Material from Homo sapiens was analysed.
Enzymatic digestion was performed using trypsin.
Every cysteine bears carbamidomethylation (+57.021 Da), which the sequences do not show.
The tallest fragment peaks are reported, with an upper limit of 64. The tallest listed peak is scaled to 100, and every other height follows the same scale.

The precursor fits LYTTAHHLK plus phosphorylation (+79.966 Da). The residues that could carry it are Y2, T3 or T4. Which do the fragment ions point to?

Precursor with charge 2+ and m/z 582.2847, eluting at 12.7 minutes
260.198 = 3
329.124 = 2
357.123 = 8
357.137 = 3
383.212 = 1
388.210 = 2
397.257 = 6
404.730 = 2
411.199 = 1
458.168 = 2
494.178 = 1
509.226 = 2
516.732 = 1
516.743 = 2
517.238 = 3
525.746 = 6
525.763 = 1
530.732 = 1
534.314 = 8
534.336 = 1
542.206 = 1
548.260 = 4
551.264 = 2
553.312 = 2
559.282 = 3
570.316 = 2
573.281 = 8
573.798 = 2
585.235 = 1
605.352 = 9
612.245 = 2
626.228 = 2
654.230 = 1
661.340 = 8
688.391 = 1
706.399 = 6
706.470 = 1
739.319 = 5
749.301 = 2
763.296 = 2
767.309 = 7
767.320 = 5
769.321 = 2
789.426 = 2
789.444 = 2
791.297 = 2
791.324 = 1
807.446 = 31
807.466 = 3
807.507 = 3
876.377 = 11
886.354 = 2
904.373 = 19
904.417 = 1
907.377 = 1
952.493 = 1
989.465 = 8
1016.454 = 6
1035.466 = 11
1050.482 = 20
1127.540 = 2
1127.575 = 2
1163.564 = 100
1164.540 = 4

It is on Y2, making the peptide LY[Phospho]TTAHHLK. The signal assigned to b2 at 357.123 and y7 at 807.446 is compatible with Y2 and not with T3. Take b2 at 357.123, y6 at 706.399 and y7 at 807.446: this evidence fits Y2 and not T4.

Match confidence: 99%
Fragment matches: 260.198: y2, 397.257: y3, 534.314: y4, 605.352: y5, 706.399: y6, 807.446: y7, 1050.482: y8, 525.746: y8++, 357.123: b2, 458.168: b3, 767.309: b6, 904.373: b7, 509.226: b8++, 688.391: y6-H2O, 789.444: y7-H2O, 516.732: y8-H2O++, 612.245: b5-H2O, 749.301: b6-H2O, 886.354: b7-H2O, 329.124: a2, 739.319: a6, 876.377: a7, 573.281: prec-H2O++, 1163.564: prec, 388.210: internal HHL, 411.199: internal TTAH